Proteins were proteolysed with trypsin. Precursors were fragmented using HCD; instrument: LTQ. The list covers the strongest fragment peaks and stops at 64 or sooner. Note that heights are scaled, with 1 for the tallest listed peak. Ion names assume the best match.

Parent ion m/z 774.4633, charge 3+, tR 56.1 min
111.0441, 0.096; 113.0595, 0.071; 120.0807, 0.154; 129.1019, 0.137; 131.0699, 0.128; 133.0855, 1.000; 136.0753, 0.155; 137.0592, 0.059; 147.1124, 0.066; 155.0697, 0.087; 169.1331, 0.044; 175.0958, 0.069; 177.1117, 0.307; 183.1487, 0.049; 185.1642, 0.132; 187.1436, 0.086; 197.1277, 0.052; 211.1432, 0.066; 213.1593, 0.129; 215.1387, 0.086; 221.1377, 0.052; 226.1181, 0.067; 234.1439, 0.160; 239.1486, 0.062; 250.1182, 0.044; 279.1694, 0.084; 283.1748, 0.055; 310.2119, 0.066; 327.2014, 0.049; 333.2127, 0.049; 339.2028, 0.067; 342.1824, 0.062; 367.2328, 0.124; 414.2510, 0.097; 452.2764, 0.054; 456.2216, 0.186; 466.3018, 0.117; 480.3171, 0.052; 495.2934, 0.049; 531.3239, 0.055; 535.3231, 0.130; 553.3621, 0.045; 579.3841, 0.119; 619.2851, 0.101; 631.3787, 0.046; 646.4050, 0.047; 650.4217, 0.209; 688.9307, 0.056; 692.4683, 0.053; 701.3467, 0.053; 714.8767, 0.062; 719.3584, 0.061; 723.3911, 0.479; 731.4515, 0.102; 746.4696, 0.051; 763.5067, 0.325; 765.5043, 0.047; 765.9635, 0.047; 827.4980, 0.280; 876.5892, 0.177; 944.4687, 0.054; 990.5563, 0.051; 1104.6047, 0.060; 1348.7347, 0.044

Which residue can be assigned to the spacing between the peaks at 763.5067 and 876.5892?
The match is leucine or isoleucine (L/I): gap 113.0825, residue mass 113.0841.

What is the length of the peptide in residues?
Length: 22 residues.

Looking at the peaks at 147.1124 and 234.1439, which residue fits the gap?
The interval measures 87.0315 and matches serine (S), residue mass 87.0320.

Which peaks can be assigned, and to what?
147.1124,y1 +K
234.1439,y2 +S
333.2127,y3 +V
631.3787,y6 +NLA
827.4980,y8 +PV
414.2510,y8(2+)
990.5563,y9 +Y
1104.6047,y10 +N
1348.7347,y12 +PF
723.3911,y13(2+) +P
211.1432,b2 +IP
480.3171,b5 +LGV
579.3841,b6 +V
692.4683,b7 +L
763.5067,b8 +A
876.5892,b9 +I
129.1019,y1-H2O
714.8767,y13-NH3(2+)
183.1487,a2
327.2014,internal VNL
342.1824,internal PPF
367.2328,internal PLGV
456.2216,internal PPFN
466.3018,internal PLGVV
495.2934,internal PVNLA
619.2851,internal PPFNY
120.0807,immonium F
136.0753,immonium Y

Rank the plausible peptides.
* IPLGVVLAIPPFNYPVNLAVSK (0.99)

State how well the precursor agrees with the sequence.
m/z (calc) = 774.4592; error = +5.2 ppm.